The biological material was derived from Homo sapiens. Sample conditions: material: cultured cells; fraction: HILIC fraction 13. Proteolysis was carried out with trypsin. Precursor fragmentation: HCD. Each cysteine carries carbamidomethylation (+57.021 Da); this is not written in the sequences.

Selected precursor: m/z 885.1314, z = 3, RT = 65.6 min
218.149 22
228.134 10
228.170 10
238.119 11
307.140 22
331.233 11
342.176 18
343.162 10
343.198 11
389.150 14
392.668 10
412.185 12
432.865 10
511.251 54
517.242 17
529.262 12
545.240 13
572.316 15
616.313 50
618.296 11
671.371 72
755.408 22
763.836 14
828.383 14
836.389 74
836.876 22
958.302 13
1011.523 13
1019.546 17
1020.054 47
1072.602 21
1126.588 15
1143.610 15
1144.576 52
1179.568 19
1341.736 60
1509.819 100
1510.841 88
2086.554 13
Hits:
1. VKDMAAPGTSSVPAPTAGNAEKLEIAK (fairly confident)
Mods: none
Calculated monoisotopic mass: 2652.3793 Da
Share of listed intensity explained: 50%
Backbone bonds with an ion: 9 of 26
From protein: Probable ATP-dependent RNA helicase DDX46 (DDX46, Q7L014)
Residues: 827-853
Taxon: Homo sapiens
Observed mass: 2652.372 Da
Order not shown by the fragments: V1-K2, M4-A6, P7-V12, P13-A14, P15-T16, G18-E24, A26-K27
Peaks accounted for: 1509.819: y15 | 671.371: y13²⁺ | 1341.736: y13 | 1144.576: b12 | 616.313: b6 | 218.149: y2 | 755.408: y15²⁺ | 1072.602: y10 | 1019.546: y21²⁺ | 572.316: y11²⁺ | 1126.588: y11-NH3 | 389.150: internal DMAA | 529.262: internal PGTSSV | 343.198: b3 | 331.233: y3 | 343.162: internal PGTS | 228.170: b2